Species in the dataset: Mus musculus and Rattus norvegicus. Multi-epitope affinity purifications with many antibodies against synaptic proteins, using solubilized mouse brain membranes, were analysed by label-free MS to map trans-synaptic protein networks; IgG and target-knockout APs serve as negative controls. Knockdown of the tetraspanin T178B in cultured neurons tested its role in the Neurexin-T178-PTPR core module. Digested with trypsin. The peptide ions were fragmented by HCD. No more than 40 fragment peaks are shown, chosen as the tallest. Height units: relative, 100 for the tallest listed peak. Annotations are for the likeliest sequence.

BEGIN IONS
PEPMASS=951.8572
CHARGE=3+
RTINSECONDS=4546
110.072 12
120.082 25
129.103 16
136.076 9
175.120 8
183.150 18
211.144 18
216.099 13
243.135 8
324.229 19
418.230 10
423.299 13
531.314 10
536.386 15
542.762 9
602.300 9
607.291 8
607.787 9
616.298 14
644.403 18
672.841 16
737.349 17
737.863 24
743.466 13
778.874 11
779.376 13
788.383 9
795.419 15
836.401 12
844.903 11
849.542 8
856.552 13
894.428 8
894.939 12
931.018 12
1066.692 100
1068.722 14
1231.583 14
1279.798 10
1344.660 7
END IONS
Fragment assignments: Imm-H = 110.072, Imm-F = 120.082, y1-H2O = 129.103, int. PL-CO = 183.150, int. PL = 211.144, int. TN = 216.099, int. LE = 243.135, int. PLL = 324.229, y4 = 418.230, int. VPLL = 423.299, y5 = 531.314, b10++ = 542.762, b11-H2O++ = 607.291, b11-NH3++ = 607.787, b11++ = 616.298, y6 = 644.403, b12++ = 672.841, b13++ = 737.349, y7 = 743.466, b14-H2O++ = 778.874, b14-NH3++ = 779.376, b7 = 795.419, b15-NH3++ = 836.401, b15++ = 844.903, y8 = 856.552, b16++ = 894.428, y10 = 1066.692, b11 = 1231.583, y12 = 1279.798, b12 = 1344.660
Peptide: KAVMDHISDSFLETNVPLLVLIEAAK
Certainty: confident
Chemical formula: C129H213N31O39S
Backbone bonds with an ion: 13 of 25
Neutral mass: 2852.550 Da
Residues the ladder does not order: K1-I7, S8-S10, P17-L18, E23-K26